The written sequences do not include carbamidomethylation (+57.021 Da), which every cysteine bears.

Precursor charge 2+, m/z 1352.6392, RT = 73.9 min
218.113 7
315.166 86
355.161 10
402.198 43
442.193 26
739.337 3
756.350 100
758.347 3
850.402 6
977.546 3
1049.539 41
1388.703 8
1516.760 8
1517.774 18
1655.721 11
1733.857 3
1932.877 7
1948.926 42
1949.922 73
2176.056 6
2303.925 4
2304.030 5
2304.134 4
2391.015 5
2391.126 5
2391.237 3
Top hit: AKPAPAQEQQPELQSESEPEQSPAQ (confidence 90%)
Modified residues: none
Calculated mass: 2703.2624 Da
Matched intensity: 87%
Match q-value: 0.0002
Protein match: Lipoprotein, Lppl family (PP_5226, Q88CF5)
Position in protein: 48-72
Measured neutral mass: 2703.264 Da
Assigned peaks: 218.113 (y2) | 315.166 (y3) | 355.161 (QPE internal) | 402.198 (y4) | 442.193 (PEQS internal) | 739.337 (y7-NH3) | 756.350 (y7) | 1049.539 (b10) | 1388.703 (b13) | 1516.760 (b14) | 1655.721 (y15) | 1948.926 (b18) | 1949.922 (b18 isotope) | 2391.015 (y22-NH3)

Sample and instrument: Organism(s): Pseudomonas putida KT2440. Cells grown in M9 glucose + casamino acids to mid-log (OD580 ~1.0); whole-cell proteome trypsin digested; label-free LC-MS/MS on Agilent 1200 nanoLC with LTQ Orbitrap XL; MaxQuant/Perseus quantification. Sample conditions: strain: PaW85 (KT2440 isogenic); material: whole cells; genotype: wild type; medium: M9 glucose + casamino acids; time: mid-log phase. Peptides were produced with trypsin as the protease. Instrument of acquisition: LTQ Orbitrap XL.